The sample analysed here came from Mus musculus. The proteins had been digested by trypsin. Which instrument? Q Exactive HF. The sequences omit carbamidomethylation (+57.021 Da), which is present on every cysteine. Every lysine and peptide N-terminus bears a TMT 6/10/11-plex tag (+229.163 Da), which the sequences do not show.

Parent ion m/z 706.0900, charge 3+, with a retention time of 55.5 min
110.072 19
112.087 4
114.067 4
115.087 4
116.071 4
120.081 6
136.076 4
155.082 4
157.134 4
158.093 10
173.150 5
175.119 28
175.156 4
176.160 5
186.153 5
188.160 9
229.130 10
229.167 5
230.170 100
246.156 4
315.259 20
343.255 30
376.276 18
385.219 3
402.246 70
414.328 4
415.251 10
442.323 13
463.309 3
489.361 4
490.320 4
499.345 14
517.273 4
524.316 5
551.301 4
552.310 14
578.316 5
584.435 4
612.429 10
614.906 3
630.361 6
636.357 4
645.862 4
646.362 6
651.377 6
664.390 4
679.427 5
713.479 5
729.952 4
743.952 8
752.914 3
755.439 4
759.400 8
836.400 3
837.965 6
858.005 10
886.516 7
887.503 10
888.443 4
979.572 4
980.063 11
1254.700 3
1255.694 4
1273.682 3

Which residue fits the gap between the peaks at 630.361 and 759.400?
With a residue mass of 129.043, glutamate (E) matches the gap of 129.039.

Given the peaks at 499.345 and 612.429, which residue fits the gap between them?
Observed difference: 113.084. Matching residue: leucine or isoleucine (L/I). Residue mass: 113.084.

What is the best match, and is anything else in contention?
LVGLTGTKEEIDGVAR
Match probability: 99%

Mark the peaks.
230.170 whole tag | 402.246 y4 | 343.255 b1 | 175.119 y1 | 315.259 a1 | 499.345 b3 | 442.323 b2 | 229.130 y2-NH3 | 858.005 b12++ | 158.093 y1-NH3 | 612.429 b4 | 887.503 y15++ | 743.952 b10++ | 759.400 y7 | 886.516 b13++ | 837.965 y14++ | 630.361 y6 | 679.427 b9++ | 713.479 b5 | 584.435 a4 | 112.087 immonium R-NH3 | 888.443 y8 | 414.328 a2 | 517.273 y5 | 246.156 y2 | 385.219 y4-NH3 | 752.914 y12++ | 614.906 b8++

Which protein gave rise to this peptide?
Protein SCO1 homolog, mitochondrial (Sco1, Q5SUC9), residues 207 to 222.

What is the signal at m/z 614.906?
The signal at m/z 614.906 corresponds to b8++, namely the first 8 residues (LVGLTGTK), charge 2+.